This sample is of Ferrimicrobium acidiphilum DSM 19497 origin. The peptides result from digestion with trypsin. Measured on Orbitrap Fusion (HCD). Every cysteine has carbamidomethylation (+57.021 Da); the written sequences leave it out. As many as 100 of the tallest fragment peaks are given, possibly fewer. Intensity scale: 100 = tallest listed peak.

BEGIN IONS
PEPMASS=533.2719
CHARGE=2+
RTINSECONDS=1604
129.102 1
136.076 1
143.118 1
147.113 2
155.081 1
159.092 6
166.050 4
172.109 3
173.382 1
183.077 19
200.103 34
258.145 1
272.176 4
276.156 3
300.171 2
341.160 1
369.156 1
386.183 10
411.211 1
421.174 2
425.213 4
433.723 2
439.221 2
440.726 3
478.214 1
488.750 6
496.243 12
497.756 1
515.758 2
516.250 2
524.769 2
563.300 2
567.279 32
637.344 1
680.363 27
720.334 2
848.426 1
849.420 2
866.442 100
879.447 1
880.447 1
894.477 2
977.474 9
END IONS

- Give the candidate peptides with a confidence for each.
  AQWIAGYQ(deam)K
Confidence in the match: secure, 99%

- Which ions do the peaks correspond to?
  147.11,y1+
276.16,y2+
439.22,y3+
496.24,y4+
567.28,y5+
680.36,y6+
866.44,y7+
433.72,y7++
497.76,y8++
200.10,b2+
386.18,b3+
129.10,y1-H2O+
258.15,y2-H2O+
849.42,y7-NH3+
425.21,y7-NH3++
977.47,y8-NH3+
183.08,b2-NH3+
369.16,b3-NH3+
172.11,a2+
272.18,internal WI-CO
300.17,internal WI
421.17,internal AGYQ(deam)
136.08,Y immonium
159.09,W immonium

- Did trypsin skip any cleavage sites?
  The peptide contains none.

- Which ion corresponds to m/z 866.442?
  The ion y7+ accounts for m/z 866.442: the last 7 residues (WIAGYQK), charge 1+.

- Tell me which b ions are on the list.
  b2 and b3.